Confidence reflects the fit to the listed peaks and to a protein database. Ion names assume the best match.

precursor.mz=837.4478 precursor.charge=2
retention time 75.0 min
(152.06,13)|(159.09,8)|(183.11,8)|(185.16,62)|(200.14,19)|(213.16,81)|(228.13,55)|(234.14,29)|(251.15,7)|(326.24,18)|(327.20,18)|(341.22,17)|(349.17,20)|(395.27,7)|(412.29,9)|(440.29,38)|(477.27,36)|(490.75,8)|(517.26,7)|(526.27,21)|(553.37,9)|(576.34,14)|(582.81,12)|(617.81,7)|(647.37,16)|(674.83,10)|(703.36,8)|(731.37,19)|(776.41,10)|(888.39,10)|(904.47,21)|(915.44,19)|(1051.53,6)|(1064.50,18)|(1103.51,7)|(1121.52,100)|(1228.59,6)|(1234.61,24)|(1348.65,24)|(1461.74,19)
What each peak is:
234.14: y2 +SK
349.17: y3 +D
477.27: y4 +K
576.34: y5 +V
647.37: y6 +A
776.41: y7 +E
904.47: y9 +GA
1064.50: y10 +C(cam)
1121.52: y11 +G
1234.61: y12 +I
617.81: y12^2+
1348.65: y13 +N
674.83: y13^2+
1461.74: y14 +L
731.37: y14^2+
213.16: b2 +IV
326.24: b3 +L
440.29: b4 +N
553.37: b5 +I
1103.51: y11-18
185.16: a2
412.29: a4
200.14: int(LN-28)
228.13: int(LN)
327.20: int(VLN)
341.22: int(LNI)
Suggested sequence: IVLNIGC(cam)GAEAVKDSK - 99%
Mods: carbamidomethylation on C7; Chemical formula: C71H124N20O24S; Calculated monoisotopic mass: 1672.8818 Da; Precursor error: -0.5 ppm; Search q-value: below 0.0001; Source protein: Large ribosomal subunit protein uL5 (rplE, Q5LW46); Residues: 41-56; Residues the ladder does not order: I1-V2, G8-A9, S15-K16

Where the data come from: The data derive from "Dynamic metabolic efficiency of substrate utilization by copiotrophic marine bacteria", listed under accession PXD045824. Species listed for the study: Alteromonas macleodii and Ruegeria pomeroyi DSS-3. Recorded for this sample: strain: DSS-3; material: cells; medium: glucose + acetate. Proteolytic enzyme: trypsin. Instrument used: Orbitrap Fusion.